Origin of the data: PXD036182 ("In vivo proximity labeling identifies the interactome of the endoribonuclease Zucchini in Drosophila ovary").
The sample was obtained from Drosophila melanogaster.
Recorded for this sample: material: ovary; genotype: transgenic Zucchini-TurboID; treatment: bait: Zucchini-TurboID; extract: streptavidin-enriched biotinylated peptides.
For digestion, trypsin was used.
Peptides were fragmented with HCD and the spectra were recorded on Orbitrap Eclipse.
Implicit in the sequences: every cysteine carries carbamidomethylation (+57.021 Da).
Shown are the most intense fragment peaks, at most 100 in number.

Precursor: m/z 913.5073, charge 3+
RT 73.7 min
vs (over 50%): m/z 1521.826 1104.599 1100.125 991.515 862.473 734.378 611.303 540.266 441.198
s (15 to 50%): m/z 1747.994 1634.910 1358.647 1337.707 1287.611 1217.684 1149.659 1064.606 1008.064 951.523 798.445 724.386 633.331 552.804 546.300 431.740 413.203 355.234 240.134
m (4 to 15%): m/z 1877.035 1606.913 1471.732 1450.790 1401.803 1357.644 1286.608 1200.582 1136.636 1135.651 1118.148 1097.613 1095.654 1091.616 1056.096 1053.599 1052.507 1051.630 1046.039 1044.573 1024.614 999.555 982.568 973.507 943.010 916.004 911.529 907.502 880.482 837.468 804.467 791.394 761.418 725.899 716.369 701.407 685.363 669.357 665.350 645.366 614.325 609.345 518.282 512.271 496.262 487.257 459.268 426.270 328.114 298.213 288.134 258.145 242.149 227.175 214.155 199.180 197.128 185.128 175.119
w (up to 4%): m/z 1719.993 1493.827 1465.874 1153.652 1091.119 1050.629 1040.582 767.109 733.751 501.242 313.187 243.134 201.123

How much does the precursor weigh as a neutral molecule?
Evaluating 3 × (m/z − 1.00728) gives 2737.500 Da.

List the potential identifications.
[Gln->pyro-Glu]-QTDLVALLAARSDLAIIEKTSSANVR
Est. probability: 99%
Could also be: n/a

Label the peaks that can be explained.
175.119 = y1 | 459.268 = y4 | 546.300 = y5 | 633.331 = y6 | 734.378 = y7 | 862.473 = y8 | 431.740 = y8(2+) | 991.515 = y9 | 496.262 = y9(2+) | 1104.599 = y10 | 552.804 = y10(2+) | 1217.684 = y11 | 609.345 = y11(2+) | 1401.803 = y13 | 701.407 = y13(2+) | 880.482 = y16(2+) | 916.004 = y17(2+) | 951.523 = y18(2+) | 1008.064 = y19(2+) | 1064.606 = y20(2+) | 1100.125 = y21(2+) | 1149.659 = y22(2+) | 804.467 = y23(3+) | 328.114 = b3 | 441.198 = b4 | 540.266 = b5 | 611.303 = b6 | 724.386 = b7 | 837.468 = b8 | 1135.651 = b11 | 1337.707 = b13 | 669.357 = b13(2+) | 1450.790 = b14 | 725.899 = b14(2+) | 1521.826 = b15 | 761.418 = b15(2+) | 1634.910 = b16 | 1747.994 = b17 | 1877.035 = b18 | 1053.599 = b20(2+) | 716.369 = y7-18 | 973.507 = y9-18 | 487.257 = y9-18(2+) | 943.010 = y18-17(2+) | 999.555 = y19-17(2+) | 1056.096 = y20-17(2+) | 1091.119 = y21-18(2+) | 1091.616 = y21-17(2+) | 413.203 = a4 | 512.271 = a5 | 1493.827 = a15 | 1606.913 = a16 | 1719.993 = a17 | 907.502 = precursor-18(3+) | 185.128 = int. AL | 240.134 = int. EK-18 | 243.134 = int. IE | 258.145 = int. EK | 298.213 = int. ALL
Likely interfering peptide: LLQLASFCNIFELEK/2 at m/z 912.98, with 227.175 = b2 | 355.234 = b3 | 518.282 = y4 | 665.350 = y5 | 1052.507 = y8 | 1286.608 = y10 | 1357.644 = y11